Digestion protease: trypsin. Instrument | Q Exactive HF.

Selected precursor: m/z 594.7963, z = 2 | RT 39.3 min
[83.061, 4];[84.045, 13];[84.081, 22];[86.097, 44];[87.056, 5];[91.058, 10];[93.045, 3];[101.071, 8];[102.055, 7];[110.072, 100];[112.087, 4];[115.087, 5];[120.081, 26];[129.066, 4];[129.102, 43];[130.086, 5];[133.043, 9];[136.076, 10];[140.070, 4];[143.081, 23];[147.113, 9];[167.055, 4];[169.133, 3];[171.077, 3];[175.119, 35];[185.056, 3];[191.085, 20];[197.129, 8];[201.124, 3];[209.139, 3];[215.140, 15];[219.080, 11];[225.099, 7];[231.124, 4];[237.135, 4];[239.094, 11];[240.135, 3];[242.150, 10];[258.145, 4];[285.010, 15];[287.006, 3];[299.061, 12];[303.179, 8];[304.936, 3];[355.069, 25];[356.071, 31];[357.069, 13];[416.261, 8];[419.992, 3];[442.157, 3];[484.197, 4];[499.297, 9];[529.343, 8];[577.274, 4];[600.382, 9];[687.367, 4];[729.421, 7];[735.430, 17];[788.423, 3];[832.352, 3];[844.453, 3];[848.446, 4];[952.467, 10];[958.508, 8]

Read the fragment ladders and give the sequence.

The precursor's neutral mass is 1187.578 Da, given m/z 594.7963 and charge 2+.

y ladder as read from the C-terminus, with water plus a proton (19.018) as the base:
y1 175.119: +156.101 = R
y2 303.179: +128.060 = Q
y3 416.261: +113.082 = L/I
y4 529.343: +113.082 = L/I
y5 600.382: +71.039 = A
y6 729.421: +129.039 = E
y7 844.453: +115.032 = D
y8 958.508: +114.055 = N
From the end of the y ladder to the whole peptide (MH+): 230.08 = a gap consistent with E + T

Putting the steps together: [230.08]NDEALLQR. This is not a full sequence. Each L may be isoleucine.

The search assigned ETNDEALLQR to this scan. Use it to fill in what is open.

230.08 = ET (calculated 230.090)
The whole peptide comes to 1187.578 Da, against 1187.578 measured.

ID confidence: 99%
Fragment matches: {"86.097": "Imm-L/I", "175.119": "y1", "84.045": "Imm-E-H2O", "600.382": "y5", "529.343": "y4", "958.508": "y8", "303.179": "y2", "416.261": "y3", "101.071": "Imm-Q", "729.421": "y6", "102.055": "a1", "87.056": "Imm-N", "112.087": "Imm-R-NH3", "844.453": "y7", "442.157": "b4-H2O"}